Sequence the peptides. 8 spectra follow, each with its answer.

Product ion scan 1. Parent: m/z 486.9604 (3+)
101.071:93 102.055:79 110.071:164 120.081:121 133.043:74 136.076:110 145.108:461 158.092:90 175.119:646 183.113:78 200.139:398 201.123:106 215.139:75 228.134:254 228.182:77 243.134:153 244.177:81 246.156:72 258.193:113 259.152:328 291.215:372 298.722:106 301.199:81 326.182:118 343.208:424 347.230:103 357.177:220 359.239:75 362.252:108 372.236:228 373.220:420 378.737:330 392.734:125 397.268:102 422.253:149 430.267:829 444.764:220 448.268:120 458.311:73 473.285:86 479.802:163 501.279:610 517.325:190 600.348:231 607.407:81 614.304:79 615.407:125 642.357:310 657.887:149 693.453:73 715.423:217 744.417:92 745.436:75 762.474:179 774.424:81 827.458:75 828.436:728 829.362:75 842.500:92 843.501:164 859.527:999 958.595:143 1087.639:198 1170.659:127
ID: [iTRAQ4plex]-NIEVPFK[iTRAQ4plex]PAR (prob. 99%)
Molecular formula: C62[13C]6H111N17[15N]2O16
Monoisotopic mass: 1457.8598 Da
Bonds covered: 9 of 9
Species: Mus musculus
Residues the ladder does not order: none
What each peak is: y1 (175.119) | y2 (246.156) | y3 (343.208) | y4 (615.407) | y5 (762.474) | y6 (859.527) | y6^2 (430.267) | y7 (958.595) | y7^2 (479.802) | y8 (1087.639) | b1 (259.152) | b2 (372.236) | b3 (501.279) | b4 (600.348) | y1-17 (158.092) | y3-17 (326.182) | y6-17 (842.500) | a3 (473.285) | internal-IE-28 (215.139) | internal-IE (243.134) | internal-PFK[iTRAQ4plex] (517.325) | Imm-E (102.055) | Imm-F (120.081) | tag ion (145.108)

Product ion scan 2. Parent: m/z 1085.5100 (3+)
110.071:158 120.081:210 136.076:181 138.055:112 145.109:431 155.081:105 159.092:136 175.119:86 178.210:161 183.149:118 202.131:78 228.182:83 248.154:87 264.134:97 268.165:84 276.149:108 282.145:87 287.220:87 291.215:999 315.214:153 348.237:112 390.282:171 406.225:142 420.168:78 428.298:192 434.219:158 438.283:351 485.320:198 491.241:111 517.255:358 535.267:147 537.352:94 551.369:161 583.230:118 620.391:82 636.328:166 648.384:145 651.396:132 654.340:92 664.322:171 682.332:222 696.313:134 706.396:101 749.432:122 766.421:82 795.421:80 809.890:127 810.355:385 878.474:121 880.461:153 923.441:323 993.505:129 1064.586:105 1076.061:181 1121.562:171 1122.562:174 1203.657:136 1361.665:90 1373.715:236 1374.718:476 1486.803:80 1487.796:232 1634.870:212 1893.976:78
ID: [iTRAQ4plex]-C[Carbamidomethyl]DYINIPTTVFTPLEYGC[Carbamidomethyl]C[Carbamidomethyl]GLSEEK[iTRAQ4plex] (prob. 90%)
Molecular formula: C137[13C]6H220N32[15N]2O46S3
Monoisotopic mass: 3253.5225 Da
Bonds covered: 7 of 24
Species: Mus musculus
Residues the ladder does not order: C1-D2, P7-L21, S22-E24
What each peak is: y1 (291.215) | y4 (636.328) | b2 (420.168) | b3 (583.230) | b4 (696.313) | b5 (810.355) | b6 (923.441) | Imm-F (120.081) | Imm-Y (136.076) | tag ion (145.109)

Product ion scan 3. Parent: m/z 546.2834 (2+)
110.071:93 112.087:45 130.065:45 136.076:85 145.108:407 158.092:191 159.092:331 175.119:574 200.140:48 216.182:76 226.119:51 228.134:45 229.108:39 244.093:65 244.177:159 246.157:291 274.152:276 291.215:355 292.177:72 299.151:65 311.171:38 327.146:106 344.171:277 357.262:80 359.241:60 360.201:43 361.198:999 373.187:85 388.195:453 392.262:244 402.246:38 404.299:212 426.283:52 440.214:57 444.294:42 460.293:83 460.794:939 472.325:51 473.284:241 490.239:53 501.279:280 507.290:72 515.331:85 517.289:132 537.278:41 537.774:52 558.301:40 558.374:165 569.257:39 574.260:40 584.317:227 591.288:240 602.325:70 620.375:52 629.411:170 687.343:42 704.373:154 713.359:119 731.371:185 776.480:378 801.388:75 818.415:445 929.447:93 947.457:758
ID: [iTRAQ4plex]-ENITEWR (prob. 99%)
Molecular formula: C45[13C]3H74N13[15N]O15
Monoisotopic mass: 1090.5529 Da
Bonds covered: 6 of 6
Species: Mus musculus
Residues the ladder does not order: none
What each peak is: y1 (175.119) | y2 (361.198) | y3 (490.239) | y4 (591.288) | y5 (704.373) | y6 (818.415) | b1 (274.152) | b2 (388.195) | b3 (501.279) | b4 (602.325) | b5 (731.371) | y1-17 (158.092) | y2-17 (344.171) | y4-17 (574.260) | y5-17 (687.343) | y6-17 (801.388) | b4-18 (584.317) | b5-18 (713.359) | a1 (246.157) | a2 (360.201) | a3 (473.284) | prec-18^2 (537.278) | prec-17^2 (537.774) | internal-NI-28 (200.140) | internal-NI (228.134) | Imm-R-17 (112.087) | Imm-W (159.092) | tag ion (145.108)

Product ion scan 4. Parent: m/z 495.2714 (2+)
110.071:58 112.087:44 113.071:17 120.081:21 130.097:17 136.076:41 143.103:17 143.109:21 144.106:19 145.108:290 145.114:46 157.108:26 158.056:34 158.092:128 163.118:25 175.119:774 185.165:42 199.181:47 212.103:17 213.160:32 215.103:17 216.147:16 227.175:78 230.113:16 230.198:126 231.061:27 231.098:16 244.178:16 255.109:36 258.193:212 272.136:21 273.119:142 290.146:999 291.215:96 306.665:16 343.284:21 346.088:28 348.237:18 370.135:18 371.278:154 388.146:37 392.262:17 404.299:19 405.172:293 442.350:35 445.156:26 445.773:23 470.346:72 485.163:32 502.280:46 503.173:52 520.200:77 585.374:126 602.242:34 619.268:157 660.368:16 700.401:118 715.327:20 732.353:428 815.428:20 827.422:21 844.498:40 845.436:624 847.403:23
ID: [iTRAQ4plex]-LLVDDDR (prob. 99%)
Molecular formula: C39[13C]3H72N11[15N]O15
Monoisotopic mass: 988.5311 Da
Bonds covered: 6 of 6
Species: Mus musculus
Residues the ladder does not order: none
What each peak is: y1 (175.119) | y2 (290.146) | y3 (405.172) | y4 (520.200) | y5 (619.268) | y6 (732.353) | b1 (258.193) | b2 (371.278) | b3 (470.346) | b4 (585.374) | b5 (700.401) | b6 (815.428) | y1-18 (157.108) | y1-17 (158.092) | y2-18 (272.136) | y2-17 (273.119) | y3-17 (388.146) | y4-17 (503.173) | y5-17 (602.242) | y6-17 (715.327) | a1 (230.198) | a2 (343.284) | a3 (442.350) | internal-LV-28 (185.165) | internal-LV (213.160) | internal-VD (215.103) | internal-DD (231.061) | internal-DDD (346.088) | internal-VDDD (445.156) | Imm-R-17 (112.087) | tag ion (145.108)

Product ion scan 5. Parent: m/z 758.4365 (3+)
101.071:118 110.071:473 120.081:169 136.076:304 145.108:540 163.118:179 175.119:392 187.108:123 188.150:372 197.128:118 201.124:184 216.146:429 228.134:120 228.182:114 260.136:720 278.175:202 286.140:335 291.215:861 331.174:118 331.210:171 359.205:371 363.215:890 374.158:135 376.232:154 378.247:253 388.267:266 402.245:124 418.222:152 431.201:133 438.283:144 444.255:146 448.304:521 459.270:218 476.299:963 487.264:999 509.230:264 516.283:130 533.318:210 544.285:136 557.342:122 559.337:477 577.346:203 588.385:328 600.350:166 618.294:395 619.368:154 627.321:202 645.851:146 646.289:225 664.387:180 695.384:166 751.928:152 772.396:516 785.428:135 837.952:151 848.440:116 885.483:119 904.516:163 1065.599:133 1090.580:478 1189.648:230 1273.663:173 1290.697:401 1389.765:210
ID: [iTRAQ4plex]-SK[iTRAQ4plex]DVVEPLLRPQWYVR (prob. 90%)
Molecular formula: C100[13C]6H169N27[15N]2O26
Monoisotopic mass: 2272.2936 Da
Bonds covered: 5 of 15
Species: Mus musculus
Residues the ladder does not order: S1-K2, V4-E6, P7-R10, P11-V15
What each peak is: y1 (175.119) | y6 (848.440) | y10^2 (664.387) | y14^2 (885.483) | b3 (619.368) | Imm-Q (101.071) | Imm-Y (136.076) | tag ion (145.108)

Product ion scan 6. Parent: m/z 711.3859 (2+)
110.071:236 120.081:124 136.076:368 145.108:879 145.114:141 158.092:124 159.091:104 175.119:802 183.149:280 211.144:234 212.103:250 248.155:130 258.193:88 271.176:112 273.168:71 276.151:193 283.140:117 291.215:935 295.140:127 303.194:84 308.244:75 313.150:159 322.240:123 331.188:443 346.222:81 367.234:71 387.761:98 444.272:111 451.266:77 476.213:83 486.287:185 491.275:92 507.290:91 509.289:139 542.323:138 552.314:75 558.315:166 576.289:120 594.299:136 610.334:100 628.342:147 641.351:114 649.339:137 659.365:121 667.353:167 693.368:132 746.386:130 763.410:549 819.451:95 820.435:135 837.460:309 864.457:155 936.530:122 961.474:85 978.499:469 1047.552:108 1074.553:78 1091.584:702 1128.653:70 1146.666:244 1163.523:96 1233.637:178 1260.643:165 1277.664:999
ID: [iTRAQ4plex]-WLNTPNTYLR (prob. 99%)
Molecular formula: C63[13C]3H100N17[15N]O17
Monoisotopic mass: 1420.7585 Da
Bonds covered: 7 of 9
Species: Mus musculus
Residues the ladder does not order: P5-N6, Y8-L9
What each peak is: y1 (175.119) | y3 (451.266) | y4 (552.314) | y6 (763.410) | y7 (864.457) | y8 (978.499) | y9 (1091.584) | b1 (331.188) | b2 (444.272) | b3 (558.315) | b4 (659.365) | y1-17 (158.092) | y2-17 (271.176) | y6-17 (746.386) | y8-17 (961.474) | y9-17 (1074.553) | b4-18 (641.351) | a1 (303.194) | internal-NTP-18 (295.140) | internal-NTP (313.150) | internal-PNTY (476.213) | Imm-Y (136.076) | Imm-W (159.091) | tag ion (145.108)

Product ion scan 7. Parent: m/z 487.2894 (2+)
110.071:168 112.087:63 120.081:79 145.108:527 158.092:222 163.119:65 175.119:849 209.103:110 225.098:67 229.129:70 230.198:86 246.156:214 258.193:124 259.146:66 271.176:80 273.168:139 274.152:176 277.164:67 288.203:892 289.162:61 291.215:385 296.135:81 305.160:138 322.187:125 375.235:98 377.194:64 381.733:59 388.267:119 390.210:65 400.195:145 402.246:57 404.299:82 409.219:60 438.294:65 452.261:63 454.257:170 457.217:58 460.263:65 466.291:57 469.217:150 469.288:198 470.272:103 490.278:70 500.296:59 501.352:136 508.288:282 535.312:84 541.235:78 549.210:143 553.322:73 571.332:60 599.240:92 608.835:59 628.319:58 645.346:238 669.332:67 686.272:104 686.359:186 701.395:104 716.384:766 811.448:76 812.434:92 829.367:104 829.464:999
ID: [iTRAQ4plex]-IAHSVFR (prob. 99%)
Molecular formula: C42[13C]3H72N13[15N]O10
Monoisotopic mass: 972.5627 Da
Bonds covered: 6 of 6
Species: Mus musculus
Residues the ladder does not order: none
What each peak is: y1 (175.119) | y2 (322.187) | y4 (508.288) | y5 (645.346) | y6 (716.384) | b1 (258.193) | b3 (466.291) | b4 (553.322) | b4^2 (277.164) | y1-17 (158.092) | y2-17 (305.160) | y4-18 (490.278) | y5-17 (628.319) | b4-18 (535.312) | a1 (230.198) | a3 (438.294) | internal-AHS (296.135) | Imm-H (110.071) | Imm-R-17 (112.087) | Imm-F (120.081) | tag ion (145.108)

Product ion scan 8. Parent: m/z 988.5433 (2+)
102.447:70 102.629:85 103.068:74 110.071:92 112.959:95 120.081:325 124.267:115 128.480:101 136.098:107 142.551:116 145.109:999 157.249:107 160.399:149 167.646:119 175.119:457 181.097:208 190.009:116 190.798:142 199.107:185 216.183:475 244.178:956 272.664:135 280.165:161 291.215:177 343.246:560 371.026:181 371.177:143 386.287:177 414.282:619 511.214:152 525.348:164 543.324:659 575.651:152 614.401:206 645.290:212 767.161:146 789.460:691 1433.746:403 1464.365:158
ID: [iTRAQ4plex]-VVAEPTSLMDVFPTVAR (prob. 90%)
Molecular formula: C86[13C]3H146N21[15N]O26S
Monoisotopic mass: 1975.0570 Da
Bonds covered: 7 of 16
Species: Mus musculus
Residues the ladder does not order: P5-D10, V11-F12, P13-A16
What each peak is: y1 (175.119) | y7 (789.460) | b1 (244.178) | b2 (343.246) | b3 (414.282) | b4 (543.324) | b12 (1433.746) | a1 (216.183) | a3 (386.287) | internal-PT-18 (181.097) | internal-PT (199.107) | internal-PTSLMD (645.290) | Imm-F (120.081) | tag ion (145.109)

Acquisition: Sample origin: Mus musculus. The sample: material: sperm; itraq mix: Cmtm4 knockout and wild type. The protease here was trypsin. These spectra were measured on Q Exactive.